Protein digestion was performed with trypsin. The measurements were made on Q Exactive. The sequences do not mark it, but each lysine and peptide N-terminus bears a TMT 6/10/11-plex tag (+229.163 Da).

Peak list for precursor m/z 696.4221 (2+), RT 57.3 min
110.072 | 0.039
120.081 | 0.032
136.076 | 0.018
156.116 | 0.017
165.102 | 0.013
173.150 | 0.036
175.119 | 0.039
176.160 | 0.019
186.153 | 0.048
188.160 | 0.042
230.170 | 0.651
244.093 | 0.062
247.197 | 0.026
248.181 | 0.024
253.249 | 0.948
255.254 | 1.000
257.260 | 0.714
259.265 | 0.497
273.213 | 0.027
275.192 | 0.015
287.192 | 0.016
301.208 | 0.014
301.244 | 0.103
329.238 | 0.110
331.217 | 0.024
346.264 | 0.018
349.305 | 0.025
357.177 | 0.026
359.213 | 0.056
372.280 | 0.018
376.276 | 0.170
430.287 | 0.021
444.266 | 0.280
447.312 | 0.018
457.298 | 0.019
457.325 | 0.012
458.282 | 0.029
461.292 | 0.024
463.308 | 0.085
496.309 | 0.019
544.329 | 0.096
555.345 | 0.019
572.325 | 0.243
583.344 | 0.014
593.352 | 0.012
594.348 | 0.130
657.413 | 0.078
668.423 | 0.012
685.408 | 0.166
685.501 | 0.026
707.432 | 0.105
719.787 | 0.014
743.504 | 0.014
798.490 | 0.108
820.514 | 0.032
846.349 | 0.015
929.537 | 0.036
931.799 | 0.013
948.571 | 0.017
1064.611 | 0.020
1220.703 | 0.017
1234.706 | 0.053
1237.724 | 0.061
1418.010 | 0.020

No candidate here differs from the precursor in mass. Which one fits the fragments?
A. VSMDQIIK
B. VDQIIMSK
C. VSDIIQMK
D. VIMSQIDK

B, namely VDQIIMSK.

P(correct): 0.99
Ions assigned: tag ion = 230.170; a1 = 301.244; b1 = 329.238; int DQI = 357.177; y1 = 376.276; b2 = 444.266; y2 = 463.308; a3 = 544.329; b3 = 572.325; y3 = 594.348; a4 = 657.413; b4 = 685.408; y4 = 707.432; b5 = 798.490; y5 = 820.514; b6 = 929.537; y6 = 948.571